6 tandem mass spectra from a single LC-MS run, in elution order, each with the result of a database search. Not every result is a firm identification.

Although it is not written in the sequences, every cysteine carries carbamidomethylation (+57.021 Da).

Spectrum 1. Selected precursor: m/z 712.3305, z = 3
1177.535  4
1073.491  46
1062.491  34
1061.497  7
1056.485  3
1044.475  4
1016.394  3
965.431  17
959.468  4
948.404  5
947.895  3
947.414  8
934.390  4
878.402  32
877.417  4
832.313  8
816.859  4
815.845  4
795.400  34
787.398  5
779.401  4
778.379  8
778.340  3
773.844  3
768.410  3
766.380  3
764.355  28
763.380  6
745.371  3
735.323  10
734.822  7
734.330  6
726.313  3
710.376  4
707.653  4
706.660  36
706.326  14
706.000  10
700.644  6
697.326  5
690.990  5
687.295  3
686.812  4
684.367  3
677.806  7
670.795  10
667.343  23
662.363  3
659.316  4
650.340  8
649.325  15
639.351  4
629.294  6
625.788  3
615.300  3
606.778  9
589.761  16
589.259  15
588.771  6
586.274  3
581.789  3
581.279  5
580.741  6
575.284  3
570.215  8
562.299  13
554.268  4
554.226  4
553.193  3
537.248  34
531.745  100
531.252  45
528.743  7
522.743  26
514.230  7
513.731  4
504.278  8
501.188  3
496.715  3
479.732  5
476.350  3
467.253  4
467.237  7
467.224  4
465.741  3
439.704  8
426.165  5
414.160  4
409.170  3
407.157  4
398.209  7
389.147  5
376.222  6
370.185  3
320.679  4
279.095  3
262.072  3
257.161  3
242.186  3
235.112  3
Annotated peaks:
376.222	y(3)
562.299	y(4)
649.325	y(5)
764.355	y(6)
878.402	y(7)
439.704	y(7)^2
965.431	y(8)
1062.491	y(9)
531.745	y(9)^2
589.259	y(10)^2
670.795	y(11)^2
734.822	y(12)^2
947.414	y(15)^2
242.186	b(2)
504.278	b(4)
667.343	b(5)
795.400	b(6)
398.209	b(6)^2
479.732	b(7)^2
1073.491	b(8)
537.248	b(8)^2
629.294	b(10)^2
257.161	y(2)-H2O
948.404	y(8)-NH3
1044.475	y(9)-H2O
522.743	y(9)-H2O^2
580.741	y(10)-NH3^2
726.313	y(12)-NH3^2
778.379	b(6)-NH3
1056.485	b(8)-NH3
528.743	b(8)-NH3^2
677.806	b(11)-NH3^2
735.323	b(12)-NH3^2
778.340	b(13)-H2O^2
639.351	a(5)
706.326	p-H2O^3
706.660	p-NH3^3
279.095	int(YD)
389.147	int(N[Deamidated]SW)
407.157	int(QYD)
414.160	int(DPSN)
426.165	int(DFY)
554.226	int(DFYQ)
570.215	int(YQYD)
589.761	y(10)^2 M+1
Leading candidate: LKDFYQYDPSNN[Deamidated]SWTQK (fairly high); alternatively LKDFYQYDPSN[Deamidated]NSWTQK (very low)
Modified residues: deamidation on N12
Theoretical neutral mass: 2133.9643 Da
Error: +2.5 ppm
Intensity explained: 70%
Bond coverage: 12 of 16
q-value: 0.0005
Order not shown by the fragments: L1-K2, D3-F4, T15-K17

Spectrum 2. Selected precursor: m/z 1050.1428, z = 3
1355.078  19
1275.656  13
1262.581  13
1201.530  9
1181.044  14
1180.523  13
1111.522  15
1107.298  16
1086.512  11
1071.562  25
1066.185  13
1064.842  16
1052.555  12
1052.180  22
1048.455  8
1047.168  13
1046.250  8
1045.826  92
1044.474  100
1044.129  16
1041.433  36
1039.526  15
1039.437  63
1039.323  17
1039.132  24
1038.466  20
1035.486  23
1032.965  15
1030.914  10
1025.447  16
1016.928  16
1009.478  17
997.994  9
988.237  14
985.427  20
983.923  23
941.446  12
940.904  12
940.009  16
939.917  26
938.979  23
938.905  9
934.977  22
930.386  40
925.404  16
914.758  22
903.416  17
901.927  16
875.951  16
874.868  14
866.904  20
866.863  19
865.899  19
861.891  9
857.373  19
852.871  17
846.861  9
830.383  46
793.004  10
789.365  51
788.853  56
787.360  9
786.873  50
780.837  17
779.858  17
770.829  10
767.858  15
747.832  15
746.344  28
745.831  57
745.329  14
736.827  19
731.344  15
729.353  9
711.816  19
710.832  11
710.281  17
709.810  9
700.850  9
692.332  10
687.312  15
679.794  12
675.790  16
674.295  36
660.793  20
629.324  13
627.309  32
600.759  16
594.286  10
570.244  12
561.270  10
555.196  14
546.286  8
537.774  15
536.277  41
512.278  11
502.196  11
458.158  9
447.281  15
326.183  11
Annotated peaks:
512.278	y(4)
627.309	y(5)
1071.562	y(9)
536.277	y(9)^2
700.850	y(12)^2
729.353	y(13)^2
786.873	y(14)^2
830.383	y(15)^2
865.899	y(16)^2
600.759	b(11)^2
674.295	b(12)^2
709.810	b(13)^2
745.329	b(14)^2
788.853	b(15)^2
874.868	b(17)^2
938.905	b(18)^2
1039.437	b(20)^2
692.332	y(12)-NH3^2
930.386	b(18)-NH3^2
1030.914	b(20)-NH3^2
1044.129	p-H2O^3
1044.474	p-NH3^3
Leading candidate: FEDSHGTTPIDFAASN[Deamidated]GQSNPALYDAFFK (medium)

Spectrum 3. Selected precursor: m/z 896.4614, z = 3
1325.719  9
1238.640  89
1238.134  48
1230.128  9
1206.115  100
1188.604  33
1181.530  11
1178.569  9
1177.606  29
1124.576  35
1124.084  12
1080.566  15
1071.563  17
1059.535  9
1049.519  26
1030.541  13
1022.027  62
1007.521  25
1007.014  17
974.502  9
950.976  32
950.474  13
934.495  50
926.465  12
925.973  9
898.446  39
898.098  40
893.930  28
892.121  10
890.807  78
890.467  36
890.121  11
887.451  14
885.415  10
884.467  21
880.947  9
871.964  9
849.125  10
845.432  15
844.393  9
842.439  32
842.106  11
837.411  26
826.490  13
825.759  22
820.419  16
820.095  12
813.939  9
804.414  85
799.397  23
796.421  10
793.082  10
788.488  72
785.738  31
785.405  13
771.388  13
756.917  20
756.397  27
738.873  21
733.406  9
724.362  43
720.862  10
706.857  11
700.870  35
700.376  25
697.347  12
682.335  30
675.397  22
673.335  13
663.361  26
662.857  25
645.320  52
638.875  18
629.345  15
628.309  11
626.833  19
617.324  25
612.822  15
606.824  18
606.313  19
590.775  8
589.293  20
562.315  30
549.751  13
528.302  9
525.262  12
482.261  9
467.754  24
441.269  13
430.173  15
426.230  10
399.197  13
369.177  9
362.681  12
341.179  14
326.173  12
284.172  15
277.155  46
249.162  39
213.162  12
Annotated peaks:
284.172	y(2)
399.197	y(3)
724.362	y(6)
362.681	y(6)^2
934.495	y(8)
467.754	y(8)^2
1049.519	y(9)
525.262	y(9)^2
589.293	y(10)^2
682.335	y(11)^2
738.873	y(12)^2
1022.027	y(17)^2
1071.563	y(18)^2
785.405	y(20)^3
1206.115	y(21)^2
804.414	y(21)^3
842.106	y(22)^3
277.155	b(2)
645.320	b(6)
820.419	y(7)-NH3
673.335	y(11)-H2O^2
249.162	a(2)
617.324	a(6)
890.467	p-H2O^3
369.177	int(GPDV)
430.173	int(WQD)
785.738	y(20)^3 M+1
842.439	y(22)^3 M+1
890.807	p-H2O^3 M+1
Leading candidate: YLGPDVPQEVLLWQDPIPEVN[Deamidated]HK (high)
Modified residues: deamidation on N21
Theoretical neutral mass: 2686.3643 Da
Error: -0.7 ppm
Intensity explained: 41%
Bond coverage: 13 of 22
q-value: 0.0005
Order not shown by the fragments: P4-D5, P7-L11, P16-I17, P18-V20, H22-K23

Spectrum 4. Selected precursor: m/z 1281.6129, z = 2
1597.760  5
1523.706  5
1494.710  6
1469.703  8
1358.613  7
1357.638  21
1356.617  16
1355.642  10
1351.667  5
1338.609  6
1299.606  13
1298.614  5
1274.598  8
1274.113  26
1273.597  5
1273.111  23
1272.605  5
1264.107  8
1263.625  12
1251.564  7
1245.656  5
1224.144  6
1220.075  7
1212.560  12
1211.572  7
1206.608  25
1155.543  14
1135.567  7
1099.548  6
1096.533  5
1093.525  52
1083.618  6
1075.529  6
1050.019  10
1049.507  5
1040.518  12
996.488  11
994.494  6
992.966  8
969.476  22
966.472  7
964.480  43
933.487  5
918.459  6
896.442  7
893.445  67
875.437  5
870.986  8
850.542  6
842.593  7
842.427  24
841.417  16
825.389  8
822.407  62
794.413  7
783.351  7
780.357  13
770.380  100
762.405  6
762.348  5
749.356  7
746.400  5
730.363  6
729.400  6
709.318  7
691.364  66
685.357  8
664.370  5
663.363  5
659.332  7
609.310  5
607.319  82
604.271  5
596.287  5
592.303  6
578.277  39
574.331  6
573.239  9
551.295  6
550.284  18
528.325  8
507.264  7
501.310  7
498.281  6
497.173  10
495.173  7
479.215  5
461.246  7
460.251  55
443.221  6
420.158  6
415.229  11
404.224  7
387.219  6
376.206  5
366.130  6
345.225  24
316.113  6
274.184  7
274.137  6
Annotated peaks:
274.184	y(2)
345.225	y(3)
460.251	y(4)
607.319	y(5)
770.380	y(6)
841.417	y(7)
969.476	y(8)
1040.518	y(9)
1155.543	y(10)
1212.560	y(11)
1299.606	y(12)
1356.617	y(13)
1469.703	y(14)
992.966	y(19)^2
1049.507	y(20)^2
366.130	b(3)
578.277	b(5)
691.364	b(6)
822.407	b(7)
893.445	b(8)
964.480	b(9)
1093.525	b(10)
1206.608	b(11)
1263.625	b(12)
443.221	y(4)-NH3
1338.609	y(13)-H2O
875.437	b(8)-H2O
1075.529	b(10)-H2O
550.284	a(5)
794.413	a(7)
1272.605	p-H2O^2
1273.111	p-NH3^2
Leading candidate: YSDVLLMAAELGSGN[Deamidated]AQAYFDAVR (high)
Modified residues: deamidation on N15
Theoretical neutral mass: 2561.2108 Da
Error: +0.2 ppm
Intensity explained: 62%
Bond coverage: 20 of 23
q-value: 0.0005
Order not shown by the fragments: Y1-D3, V23-R24

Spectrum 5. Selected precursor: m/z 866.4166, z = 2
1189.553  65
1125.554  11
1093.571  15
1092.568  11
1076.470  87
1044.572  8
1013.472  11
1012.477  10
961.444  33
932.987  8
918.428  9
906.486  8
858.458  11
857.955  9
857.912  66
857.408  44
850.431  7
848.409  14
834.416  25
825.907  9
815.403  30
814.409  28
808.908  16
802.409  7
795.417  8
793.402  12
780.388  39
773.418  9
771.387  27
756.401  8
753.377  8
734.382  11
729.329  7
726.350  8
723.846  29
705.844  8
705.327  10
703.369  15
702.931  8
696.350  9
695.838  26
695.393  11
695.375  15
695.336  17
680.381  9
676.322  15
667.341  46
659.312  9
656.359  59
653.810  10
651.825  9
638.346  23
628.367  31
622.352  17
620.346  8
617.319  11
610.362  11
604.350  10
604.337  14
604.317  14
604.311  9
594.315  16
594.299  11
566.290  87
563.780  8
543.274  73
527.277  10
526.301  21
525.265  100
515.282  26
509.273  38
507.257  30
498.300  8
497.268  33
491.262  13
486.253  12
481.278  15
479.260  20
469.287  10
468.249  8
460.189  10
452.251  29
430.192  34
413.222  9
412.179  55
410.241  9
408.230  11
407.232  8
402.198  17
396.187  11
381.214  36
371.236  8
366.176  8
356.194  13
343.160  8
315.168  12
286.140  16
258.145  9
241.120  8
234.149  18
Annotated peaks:
234.149	y(2)
381.214	y(3)
452.251	y(4)
509.273	y(5)
566.290	y(6)
667.341	y(7)
814.409	y(8)
961.444	y(9)
1076.470	y(10)
1189.553	y(11)
651.825	y(12)^2
695.336	y(13)^2
723.846	y(14)^2
780.388	y(15)^2
808.908	y(16)^2
286.140	b(3)
343.160	b(4)
430.192	b(5)
543.274	b(6)
656.359	b(7)
771.387	b(8)
918.428	b(9)
491.262	y(5)-H2O
1012.477	y(10)-CH4SO
1125.554	y(11)-CH4SO
412.179	b(5)-H2O
525.265	b(6)-H2O
638.346	b(7)-H2O
753.377	b(8)-H2O
258.145	a(3)
315.168	a(4)
402.198	a(5)
515.282	a(6)
628.367	a(7)
834.416	p-CH4SO^2
857.408	p-H2O^2
857.912	p-NH3^2
695.838	y(13)^2 M+1
1013.472	y(10)-CH4SO M+1
Leading candidate: N[Deamidated]GLGSILDM[Oxidation]FTGGAFSK (high)
Modified residues: deamidation on N1 and oxidation on M9
Theoretical neutral mass: 1730.8185 Da
Error: +0.1 ppm
Intensity explained: 64%
Bond coverage: 15 of 16
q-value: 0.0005
Protein: Protein translocase subunit SecY (secY, A0A1G5J7X1)
Residues: 56-72
Order not shown by the fragments: S16-K17

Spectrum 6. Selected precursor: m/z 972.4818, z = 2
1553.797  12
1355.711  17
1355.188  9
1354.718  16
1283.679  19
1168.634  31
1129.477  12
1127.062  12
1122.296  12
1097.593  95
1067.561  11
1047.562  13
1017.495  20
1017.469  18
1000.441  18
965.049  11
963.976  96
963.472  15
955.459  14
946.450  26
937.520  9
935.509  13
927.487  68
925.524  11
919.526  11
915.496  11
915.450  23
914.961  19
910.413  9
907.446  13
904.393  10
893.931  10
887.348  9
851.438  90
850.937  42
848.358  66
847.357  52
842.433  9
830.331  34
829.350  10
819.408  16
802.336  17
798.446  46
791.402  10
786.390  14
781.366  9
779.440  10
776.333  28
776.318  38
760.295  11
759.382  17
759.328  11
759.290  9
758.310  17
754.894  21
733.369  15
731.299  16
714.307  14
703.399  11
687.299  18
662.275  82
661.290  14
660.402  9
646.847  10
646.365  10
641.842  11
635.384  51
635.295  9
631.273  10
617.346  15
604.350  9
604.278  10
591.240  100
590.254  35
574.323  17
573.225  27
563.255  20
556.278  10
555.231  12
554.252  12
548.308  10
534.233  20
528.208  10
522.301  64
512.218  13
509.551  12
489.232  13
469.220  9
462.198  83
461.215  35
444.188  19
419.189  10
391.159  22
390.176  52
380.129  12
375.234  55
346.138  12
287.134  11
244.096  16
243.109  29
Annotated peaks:
375.234	y(3)
522.301	y(4)
635.384	y(5)
798.446	y(6)
927.487	y(7)
1097.593	y(9)
1168.634	y(10)
641.842	y(11)^2
1553.797	y(14)
850.937	y(15)^2
914.961	y(16)^2
244.096	b(2)
391.159	b(3)
462.198	b(4)
591.240	b(5)
662.275	b(6)
776.318	b(7)
847.357	b(8)
1017.469	b(10)
733.369	y(13)-NH3^2
444.188	b(4)-H2O
573.225	b(5)-H2O
758.310	b(7)-H2O
759.290	b(7)-NH3
829.350	b(8)-H2O
830.331	b(8)-NH3
887.348	b(9)-NH3
1000.441	b(10)-NH3
1129.477	b(11)-NH3
963.472	p-H2O^2
243.109	int(NAG)
419.189	int(FAEA)
Leading candidate: N[Deamidated]QFAEANAGLEYLFSLR (fairly high); alternatively NQFAEAN[Deamidated]AGLEYLFSLR (very low)
Modified residues: deamidation on N1
Theoretical neutral mass: 1942.9425 Da
Error: +3.4 ppm
Intensity explained: 49%
Bond coverage: 13 of 16
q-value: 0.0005
Order not shown by the fragments: G9-L10, S15-R17

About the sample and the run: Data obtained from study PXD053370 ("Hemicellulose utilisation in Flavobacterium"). The material is from Flavobacterium sp. F52. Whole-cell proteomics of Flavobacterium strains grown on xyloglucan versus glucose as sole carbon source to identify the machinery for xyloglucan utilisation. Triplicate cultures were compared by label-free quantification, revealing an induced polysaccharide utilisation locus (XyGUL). Conditions of this sample: strain: DSM2064 (UW101); material: whole cells; medium: minimal A medium with xyloglucan. The sample was digested using trypsin. Spectra were acquired on Orbitrap Fusion.